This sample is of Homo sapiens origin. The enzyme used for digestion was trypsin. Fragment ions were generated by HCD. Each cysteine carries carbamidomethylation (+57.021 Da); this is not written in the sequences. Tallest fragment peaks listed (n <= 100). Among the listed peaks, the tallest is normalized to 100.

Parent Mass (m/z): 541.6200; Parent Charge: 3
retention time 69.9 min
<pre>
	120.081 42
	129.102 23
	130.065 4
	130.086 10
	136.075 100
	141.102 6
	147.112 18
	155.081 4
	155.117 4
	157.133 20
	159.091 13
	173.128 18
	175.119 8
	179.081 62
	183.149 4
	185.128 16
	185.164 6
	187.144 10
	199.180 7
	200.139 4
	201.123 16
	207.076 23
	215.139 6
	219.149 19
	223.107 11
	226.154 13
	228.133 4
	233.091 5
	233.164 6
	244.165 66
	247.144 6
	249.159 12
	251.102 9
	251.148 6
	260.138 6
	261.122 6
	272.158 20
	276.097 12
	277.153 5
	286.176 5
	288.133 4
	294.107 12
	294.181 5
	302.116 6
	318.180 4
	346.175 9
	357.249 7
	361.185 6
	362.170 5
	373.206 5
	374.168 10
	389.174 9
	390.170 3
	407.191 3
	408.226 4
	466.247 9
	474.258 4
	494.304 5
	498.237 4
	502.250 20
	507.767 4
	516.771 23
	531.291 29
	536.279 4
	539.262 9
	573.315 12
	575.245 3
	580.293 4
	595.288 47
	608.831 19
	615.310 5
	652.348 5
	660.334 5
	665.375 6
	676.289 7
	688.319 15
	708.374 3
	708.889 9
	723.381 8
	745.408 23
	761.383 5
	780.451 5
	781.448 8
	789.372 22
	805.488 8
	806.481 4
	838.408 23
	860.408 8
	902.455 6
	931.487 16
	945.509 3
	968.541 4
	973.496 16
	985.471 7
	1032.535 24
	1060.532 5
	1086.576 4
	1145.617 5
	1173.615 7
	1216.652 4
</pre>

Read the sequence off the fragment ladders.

The neutral mass calculated from the precursor m/z 541.6200 and charge 3+ is 1621.838 Da.

y ladder (C-terminus first), start = water + proton (19.018):
y1 147.112: +128.094 = K
y2 244.165: +97.053 = P
y3 357.249: +113.084 = L/I
y4 494.304: +137.055 = H
y? 745.408: +251.104 = a gap, perhaps H + N
y? 931.487: +186.079 = W
y? 1032.535: +101.048 = T
y? 1145.617: +113.082 = L/I
y? 1216.652: +71.035 = A
Gap from the last y ion to MH+: 406.19 = an unassigned stretch

b series, read from the N-terminus, starting from a proton (1.007):
b1 207.076: +206.069 = Y with the terminal +43.01
b2 294.107: +87.031 = S
b3 407.191: +113.084 = L/I

Together the steps give [+43.0058]-YSLALTW<251.104>HLPK, with each open stretch written as its mass. Read L as L or I.

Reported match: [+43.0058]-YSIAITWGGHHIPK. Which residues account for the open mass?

GGH weighs 251.102, for the gap of 251.104.
Calculated mass 1621.837 Da; observed 1621.838 Da.

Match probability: 0.99
Peak annotations: 129.102 is y1-H2O; 130.086 is y1-NH3; 136.075 is Y immonium; 147.112 is y1; 157.133 is int. IA-CO; 159.091 is W immonium; 173.128 is int. SI-CO; 179.081 is a1; 185.128 is int. IA; 187.144 is int. IT-CO; 201.123 is int. SI; 207.076 is b1; 215.139 is int. IT; 226.154 is y2-H2O; 244.165 is y2; 251.148 is int. HI; 260.138 is int. TW-CO; 272.158 is int. SIA; 276.097 is b2-H2O; 286.176 is int. AIT; 288.133 is int. TW; 294.107 is b2; 357.249 is y3; 373.206 is y7^2+; 407.191 is b3; 466.247 is y8^2+; 494.304 is y4; 507.767 is y9-H2O^2+; 516.771 is y9^2+; 573.315 is y10^2+; 608.831 is y11^2+; 665.375 is y12^2+; 708.889 is y13^2+; 745.408 is y7; 931.487 is y8; 1032.535 is y9; 1145.617 is y10; 1216.652 is y11